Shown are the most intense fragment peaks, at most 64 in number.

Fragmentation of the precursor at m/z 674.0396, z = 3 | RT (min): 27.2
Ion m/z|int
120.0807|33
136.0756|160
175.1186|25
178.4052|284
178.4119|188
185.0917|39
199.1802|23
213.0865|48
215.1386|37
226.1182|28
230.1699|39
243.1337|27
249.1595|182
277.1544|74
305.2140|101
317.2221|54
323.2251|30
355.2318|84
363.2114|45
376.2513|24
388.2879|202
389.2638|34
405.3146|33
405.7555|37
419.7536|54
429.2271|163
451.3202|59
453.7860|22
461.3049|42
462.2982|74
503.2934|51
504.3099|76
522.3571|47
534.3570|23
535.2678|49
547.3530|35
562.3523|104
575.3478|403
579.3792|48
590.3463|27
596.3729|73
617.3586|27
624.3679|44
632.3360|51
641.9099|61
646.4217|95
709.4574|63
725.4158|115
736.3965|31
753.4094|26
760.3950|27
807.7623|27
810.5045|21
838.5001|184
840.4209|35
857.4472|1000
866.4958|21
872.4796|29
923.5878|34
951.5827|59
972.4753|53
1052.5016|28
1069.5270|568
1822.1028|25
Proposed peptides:
  LYK(tmtpro)ELPDPQESIQR (confident)
PTMs: a TMTpro tag on K3
Intensity explained: 62%
Bonds covered: 10 of 13
Protein's organism: Bos taurus
Precursor neutral mass: 2019.097 Da
Ions assigned:
857.4472,y7
1069.5270,y9
838.5001,b4
249.1595,a2
429.2271,y7 2+
136.0756,immonium Y
725.4158,int(YK(tmtpro)E)
562.3523,int(K(tmtpro)E)
305.2140,tag ion
355.2318,b3 2+
277.1544,b2
596.3729,int(YK(tmtpro))
709.4574,b3
951.5827,b5
419.7536,b4 2+
972.4753,y8
503.2934,y4
632.3360,y5
535.2678,y9 2+
213.0865,int(PD)
185.0917,int(PD-CO)
215.1386,int(EL-CO)
840.4209,y7-NH3
923.5878,a5
872.4796,y12 2+
226.1182,int(PQ)
1052.5016,y9-NH3
760.3950,y6
243.1337,int(EL)
175.1186,y1
534.3570,int(K(tmtpro)E-CO)
810.5045,a4

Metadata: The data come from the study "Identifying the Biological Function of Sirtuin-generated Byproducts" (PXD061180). The material is from Homo sapiens. Sample details: strain: HCT116; material: cell lysate; extract: soluble fraction after 48-58 °C heat gradient; multiplexed treatments: water control, O-acetyl-ADP-ribose, ADP-ribose, nicotinamide, NAD, AMP (1 mM each). Protein cleavage by trypsin. The instrument in this experiment was Orbitrap Fusion Lumos; ions were fragmented by HCD.